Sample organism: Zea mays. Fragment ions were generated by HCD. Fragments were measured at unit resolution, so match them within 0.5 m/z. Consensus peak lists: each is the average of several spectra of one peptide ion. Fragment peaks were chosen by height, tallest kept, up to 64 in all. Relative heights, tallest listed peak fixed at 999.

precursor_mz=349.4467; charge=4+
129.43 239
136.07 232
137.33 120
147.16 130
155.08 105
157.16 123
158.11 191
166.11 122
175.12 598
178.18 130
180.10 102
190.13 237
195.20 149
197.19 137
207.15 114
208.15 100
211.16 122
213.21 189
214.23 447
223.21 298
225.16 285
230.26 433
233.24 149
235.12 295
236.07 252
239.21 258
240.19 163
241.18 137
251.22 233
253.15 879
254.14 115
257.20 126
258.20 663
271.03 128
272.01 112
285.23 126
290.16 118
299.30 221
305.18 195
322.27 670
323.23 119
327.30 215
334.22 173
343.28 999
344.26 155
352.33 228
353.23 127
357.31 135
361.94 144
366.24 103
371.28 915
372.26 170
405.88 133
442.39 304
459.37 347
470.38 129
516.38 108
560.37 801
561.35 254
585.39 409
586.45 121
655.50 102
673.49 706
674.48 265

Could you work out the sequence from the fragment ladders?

The precursor, m/z 349.4467 with charge state 4+, has neutral mass 1393.758 Da.

The y ions, taken from the C-terminus, build up from water plus a proton (19.018):
y1 175.12: +156.10 = R
y2 322.27: +147.15 = F
y3 459.37: +137.10 = H
y4 560.37: +101.00 = T
y5 673.49: +113.12 = L/I
Interval from the last y ion to the full peptide (MH+): 721.27 = a stretch that the mass alone does not identify

Starting from a proton (1.007), the b series reads from the N-terminus:
b2 258.20: +257.19 = a gap consistent with A + W, or E + K/Q, or R + T
b3 371.28: +113.08 = L/I
b4 470.38: +99.10 = V
b5 585.39: +115.01 = D

The complement of y 673.49 lies 136.89 from b 585.39: H

These steps get as far as [257.19 Da]LVDHLTHFR, leaving the gaps open. Each L may be isoleucine.

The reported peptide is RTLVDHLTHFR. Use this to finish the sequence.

RT accounts for the 257.19 gap (calc. 257.149).
Whole peptide: calculated 1393.758 Da, measured 1393.758.

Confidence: 99%
Peak labels:
- y1+, 175.12
- y2+, 322.27
- y3+, 459.37
- y4+, 560.37
- y5+, 673.49
- y6++, 405.88
- b2+, 258.20
- b3+, 371.28
- b4+, 470.38
- b5+, 585.39
- b6++, 361.94
- y1-H2O+, 157.16
- y1-NH3+, 158.11
- y2-NH3+, 305.18
- a2+, 230.26
- a3+, 343.28
- b3+ isotope, 372.26
- y4+ isotope, 561.35
- b5+ isotope, 586.45
- y5+ isotope, 674.48